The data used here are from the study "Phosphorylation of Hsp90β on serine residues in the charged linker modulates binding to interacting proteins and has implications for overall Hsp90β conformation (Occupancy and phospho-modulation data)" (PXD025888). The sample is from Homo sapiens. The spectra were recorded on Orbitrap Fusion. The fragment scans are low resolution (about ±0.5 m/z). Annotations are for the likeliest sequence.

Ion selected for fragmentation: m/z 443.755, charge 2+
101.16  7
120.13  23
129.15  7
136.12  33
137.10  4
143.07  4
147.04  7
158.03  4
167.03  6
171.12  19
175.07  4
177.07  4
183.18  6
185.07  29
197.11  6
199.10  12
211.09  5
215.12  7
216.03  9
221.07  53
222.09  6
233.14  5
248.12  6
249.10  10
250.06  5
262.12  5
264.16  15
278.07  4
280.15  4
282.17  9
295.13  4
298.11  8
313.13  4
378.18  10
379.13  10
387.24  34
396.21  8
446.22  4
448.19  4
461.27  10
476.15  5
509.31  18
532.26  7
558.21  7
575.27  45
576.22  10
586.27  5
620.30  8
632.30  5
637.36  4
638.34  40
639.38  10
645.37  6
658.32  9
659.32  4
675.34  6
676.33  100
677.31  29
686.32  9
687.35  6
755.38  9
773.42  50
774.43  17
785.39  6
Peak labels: 136.12: imm(Y); 183.18: a2; 185.07: y1; 211.09: b2; 280.15: y2-H2O; 298.11: y2; 378.18: y6-H2O++; 387.24: y6++; 461.27: y3; 558.21: y4-NH3; 575.27: y4; 576.22: y4 isotope; 658.32: y5-H2O; 676.33: y5; 677.31: y5 isotope; 755.38: y6-H2O; 773.42: y6; 774.43: y6 isotope
Peptide candidates:
- IPTNYLR(+10)	near certain
Elemental formula: C34[13C]6H65N7[15N]4O11
Calculated monoisotopic mass: 885.4948 Da
Bond coverage: 6 of 6
Precursor neutral mass: 885.495 Da
Order not fixed by the main ion series: none